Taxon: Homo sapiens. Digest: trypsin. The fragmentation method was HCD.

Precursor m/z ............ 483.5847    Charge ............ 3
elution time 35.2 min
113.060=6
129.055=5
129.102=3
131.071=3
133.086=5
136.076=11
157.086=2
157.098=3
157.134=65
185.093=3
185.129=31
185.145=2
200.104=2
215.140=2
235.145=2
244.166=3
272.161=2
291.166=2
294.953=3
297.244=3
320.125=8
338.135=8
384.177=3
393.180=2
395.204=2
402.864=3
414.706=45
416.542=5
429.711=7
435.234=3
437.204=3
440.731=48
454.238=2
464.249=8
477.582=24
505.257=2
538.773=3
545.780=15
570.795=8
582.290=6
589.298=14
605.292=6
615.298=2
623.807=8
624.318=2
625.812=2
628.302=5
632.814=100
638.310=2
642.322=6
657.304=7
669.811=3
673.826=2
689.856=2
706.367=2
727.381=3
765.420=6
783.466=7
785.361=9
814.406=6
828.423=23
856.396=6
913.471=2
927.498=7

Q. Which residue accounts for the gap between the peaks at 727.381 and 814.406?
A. A difference of 87.025 is observed; it matches serine (S), residue mass 87.032.

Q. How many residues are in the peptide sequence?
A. The peptide has 14 residues.

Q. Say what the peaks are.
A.
129.102 → y(1)-H2O
136.076 → imm. Y
157.134 → a(2)
185.129 → b(2)
244.166 → a(3)
272.161 → b(3)
291.166 → y(3)
320.125 → internal-SSY-H2O
338.135 → internal-SSY
395.204 → internal-SVHA
464.249 → y(9)^2
477.582 → p-H2O^3
545.780 → y(10)^2
570.795 → b(11)-H2O^2
589.298 → y(11)^2
623.807 → y(12)-H2O^2
628.302 → y(6)
632.814 → y(12)^2
727.381 → y(7)
814.406 → y(8)
927.498 → y(9)

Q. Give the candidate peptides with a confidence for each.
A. ALSSYISVHAESGK, probability 0.99

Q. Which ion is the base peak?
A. Peak at m/z 632.814, assigned y(12)^2: the last 12 residues (SSYISVHAESGK), charge 2+.

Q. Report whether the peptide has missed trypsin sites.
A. None were missed.

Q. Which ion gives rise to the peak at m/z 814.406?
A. m/z 814.406, ion y(8), the last 8 residues (SVHAESGK), charge 1+.